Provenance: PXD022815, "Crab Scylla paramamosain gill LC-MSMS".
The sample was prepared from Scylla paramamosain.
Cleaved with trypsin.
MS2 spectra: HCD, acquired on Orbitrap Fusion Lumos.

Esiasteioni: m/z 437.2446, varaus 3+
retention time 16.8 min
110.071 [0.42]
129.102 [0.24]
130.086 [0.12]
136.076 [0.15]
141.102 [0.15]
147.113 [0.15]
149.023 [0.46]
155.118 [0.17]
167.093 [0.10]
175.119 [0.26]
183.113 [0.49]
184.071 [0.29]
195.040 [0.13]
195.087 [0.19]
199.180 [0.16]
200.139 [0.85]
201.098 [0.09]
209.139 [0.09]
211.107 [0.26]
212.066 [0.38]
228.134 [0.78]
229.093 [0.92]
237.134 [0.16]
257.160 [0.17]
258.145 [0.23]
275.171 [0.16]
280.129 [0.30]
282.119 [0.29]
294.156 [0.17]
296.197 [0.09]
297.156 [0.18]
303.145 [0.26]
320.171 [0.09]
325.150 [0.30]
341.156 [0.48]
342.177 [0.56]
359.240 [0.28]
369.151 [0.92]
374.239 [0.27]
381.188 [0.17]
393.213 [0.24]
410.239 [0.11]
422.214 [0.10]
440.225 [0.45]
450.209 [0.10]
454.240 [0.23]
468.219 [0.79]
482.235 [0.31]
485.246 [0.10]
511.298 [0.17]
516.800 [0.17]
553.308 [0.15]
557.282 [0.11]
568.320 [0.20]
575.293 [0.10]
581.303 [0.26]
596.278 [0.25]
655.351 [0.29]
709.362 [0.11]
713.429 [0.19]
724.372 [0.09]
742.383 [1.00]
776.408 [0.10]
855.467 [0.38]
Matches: {"INNLISSGHVQK": 0.99}
Modified residues: none; Monoisotopic mass: 1308.7150 Da; Precursor mass error: -2.3 ppm; Matched intensity: 46%; Bonds covered: 10 of 11; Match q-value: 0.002; Termini: one end was not made by the enzyme; Residues the ladder does not order: I1-N2
Identified fragments:
110.07,H immonium
129.10,y1-H2O
130.09,y1-NH3
147.11,y1
200.14,a2
211.11,b2-NH3
228.13,b2
257.16,y2-H2O
258.15,y2-NH3
275.17,y2
282.12,int SGH
294.16,int GHV
325.15,b3-NH3
342.18,b3
369.15,int SSGH
374.24,y3
381.19,int SGHV
422.21,int GHVQ
511.30,y4
568.32,y5
655.35,y6
724.37,y7-H2O
742.38,y7
855.47,y8